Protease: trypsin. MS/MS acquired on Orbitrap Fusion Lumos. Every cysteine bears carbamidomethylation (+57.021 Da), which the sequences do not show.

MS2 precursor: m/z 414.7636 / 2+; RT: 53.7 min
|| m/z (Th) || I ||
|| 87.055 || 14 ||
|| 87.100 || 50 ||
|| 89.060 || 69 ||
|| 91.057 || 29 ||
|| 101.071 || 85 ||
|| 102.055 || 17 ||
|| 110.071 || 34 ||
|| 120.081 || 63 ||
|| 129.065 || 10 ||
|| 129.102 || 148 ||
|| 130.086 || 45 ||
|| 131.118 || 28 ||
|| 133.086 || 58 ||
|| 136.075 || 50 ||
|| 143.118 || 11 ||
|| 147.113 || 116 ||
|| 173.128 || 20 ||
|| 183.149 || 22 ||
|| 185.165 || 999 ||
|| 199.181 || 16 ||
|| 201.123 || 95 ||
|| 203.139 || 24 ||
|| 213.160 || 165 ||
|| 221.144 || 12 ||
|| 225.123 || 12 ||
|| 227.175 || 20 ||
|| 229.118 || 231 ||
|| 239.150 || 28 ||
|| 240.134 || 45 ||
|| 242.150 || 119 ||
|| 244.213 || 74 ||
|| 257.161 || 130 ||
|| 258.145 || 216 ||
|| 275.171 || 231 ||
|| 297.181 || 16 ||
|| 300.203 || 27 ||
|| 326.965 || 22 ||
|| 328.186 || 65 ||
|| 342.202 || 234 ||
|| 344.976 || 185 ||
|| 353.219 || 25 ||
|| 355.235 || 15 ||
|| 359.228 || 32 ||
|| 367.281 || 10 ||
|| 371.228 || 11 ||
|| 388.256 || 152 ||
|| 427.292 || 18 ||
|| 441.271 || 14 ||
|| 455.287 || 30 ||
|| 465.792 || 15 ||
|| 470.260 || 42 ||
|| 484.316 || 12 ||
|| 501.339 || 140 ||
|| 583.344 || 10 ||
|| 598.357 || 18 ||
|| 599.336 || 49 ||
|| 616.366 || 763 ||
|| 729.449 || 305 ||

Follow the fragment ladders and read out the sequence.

Neutral precursor mass: 827.513 Da, from m/z 414.7636 at charge 2+.

Take water plus a proton (19.018) as the start and read the y series from the C-terminus:
y1 147.113: +128.095 = K
y2 275.171: +128.058 = Q
y3 388.256: +113.085 = L/I
y4 501.339: +113.083 = L/I
y5 616.366: +115.027 = D
y6 729.449: +113.083 = L/I
Final y -> MH+: 99.07 = V

In the b series, reading runs from the N-terminus and begins at a proton (1.007):
b2 213.160: +212.153 = a mass that would fit L/I + V
b3 328.186: +115.026 = D
b4 441.271: +113.085 = L/I
Whole peptide (MH+, less water) minus the last b ion: 369.24 = a gap, left open

VIDLIQK, calculated mass 827.512 Da, is the peptide that was matched. These steps cannot tell L from I.

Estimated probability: 99%
Interpreted peaks: 147.113 y1 | 275.171 y2 | 388.256 y3 | 501.339 y4 | 616.366 y5 | 729.449 y6 | 213.160 b2 | 328.186 b3 | 441.271 b4 | 129.102 y1-18 | 130.086 y1-17 | 257.161 y2-18 | 258.145 y2-17 | 371.228 y3-17 | 484.316 y4-17 | 598.357 y5-18 | 599.336 y5-17 | 185.165 a2 | 199.181 internal-LI-28 | 201.123 internal-ID-28 | 227.175 internal-LI | 229.118 internal-ID | 242.150 internal-IQ | 342.202 internal-IDL | 355.235 internal-LIQ | 455.287 internal-IDLI | 470.260 internal-DLIQ | 101.071 Q immonium